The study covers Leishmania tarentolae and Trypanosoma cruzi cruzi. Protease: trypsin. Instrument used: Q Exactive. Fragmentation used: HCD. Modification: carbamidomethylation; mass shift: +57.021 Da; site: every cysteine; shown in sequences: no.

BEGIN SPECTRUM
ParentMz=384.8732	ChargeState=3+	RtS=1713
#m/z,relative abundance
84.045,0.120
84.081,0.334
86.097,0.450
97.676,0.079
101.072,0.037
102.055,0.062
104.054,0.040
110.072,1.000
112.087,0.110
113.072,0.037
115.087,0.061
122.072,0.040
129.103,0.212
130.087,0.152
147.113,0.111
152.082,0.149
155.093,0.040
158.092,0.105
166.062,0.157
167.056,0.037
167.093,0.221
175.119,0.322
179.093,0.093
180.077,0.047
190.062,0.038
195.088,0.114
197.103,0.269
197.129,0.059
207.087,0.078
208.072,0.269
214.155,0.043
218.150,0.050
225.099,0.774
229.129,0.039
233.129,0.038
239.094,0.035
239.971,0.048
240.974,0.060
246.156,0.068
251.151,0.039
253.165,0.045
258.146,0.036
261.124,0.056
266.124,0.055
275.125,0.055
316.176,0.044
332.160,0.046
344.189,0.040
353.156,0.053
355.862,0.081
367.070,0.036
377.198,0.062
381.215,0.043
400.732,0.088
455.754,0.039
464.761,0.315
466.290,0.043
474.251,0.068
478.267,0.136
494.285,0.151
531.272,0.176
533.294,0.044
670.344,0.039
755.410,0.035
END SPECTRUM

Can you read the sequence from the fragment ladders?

Neutral mass 1151.598 Da (precursor m/z 384.8732, 3+).

y series | from C-terminus | start H2O + H+ (19.018):
y1 175.119: +156.101 = R
y2 246.156: +71.037 = A
y3 377.198: +131.042 = M
y4 474.251: +97.053 = P
y5 531.272: +57.021 = G
Mass difference, last y ion to MH+: 621.33 = a gap (residues unknown)

b-ion ladder, read starting at the N-terminus, from a single proton (1.007):
b2 225.099: +224.092 = maybe H + S; order not shown
b3 353.156: +128.057 = Q

Across the two ladders, b 353.156 to the complement of y 531.272: 269.18 = maybe L/I + R; order not shown

From these steps alone: <gap 224.092>Q<gap 269.18>GPMAR.

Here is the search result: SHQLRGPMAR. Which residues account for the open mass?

224.092 Da is SH, whose residues add up to 224.091.
269.18 Da is LR, whose residues add up to 269.185.
Its calculated mass is 1151.598 Da, and the precursor gives 1151.598.

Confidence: 0.99
Peak identities: 110.07: Imm-H; 225.10: b2; 86.10: Imm-L/I; 175.12: y1; 464.76: y8²⁺; 197.10: a2; 531.27: y5; 84.05: Imm-Q-NH3; 112.09: Imm-R-NH3; 158.09: y1-NH3; 400.73: y7²⁺; 355.86: y9³⁺; 207.09: b2-H2O; 474.25: y4; 246.16: y2; 377.20: y3; 266.12: internal HQ; 353.16: b3; 533.29: y9²⁺; 104.05: Imm-M; 344.19: y6²⁺; 670.34: y6-NH3; 229.13: y2-NH3; 101.07: Imm-Q